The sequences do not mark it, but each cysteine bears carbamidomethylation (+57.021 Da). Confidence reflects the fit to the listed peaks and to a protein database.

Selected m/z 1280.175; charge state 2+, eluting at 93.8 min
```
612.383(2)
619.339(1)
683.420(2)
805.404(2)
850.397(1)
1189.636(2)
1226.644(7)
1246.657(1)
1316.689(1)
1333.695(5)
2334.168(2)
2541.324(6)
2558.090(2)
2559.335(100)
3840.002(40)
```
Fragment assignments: y5 (612.383), b6 (619.339), y6 (683.420), b8 (805.404), b12 (1189.636), y11 (1226.644), b13 (1246.657), b14 (1333.695), precursor (2559.335)
Best candidate: LLSGFTADASLLGSPPDSFAPLVQR, probability 90%
Mods: none
Chemical formula: C116H183N29O36
Calculated mass: 2558.3381 Da
Explained intensity: 70%
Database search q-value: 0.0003
Neutral mass: 2558.335 Da
Order not fixed by the main ion series: L1-T6, A7-D8, A9-L12, P15-F19, P21-R25

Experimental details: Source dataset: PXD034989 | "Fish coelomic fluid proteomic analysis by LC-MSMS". The peptides come from proteins digested with trypsin. MS/MS acquired on timsTOF Pro.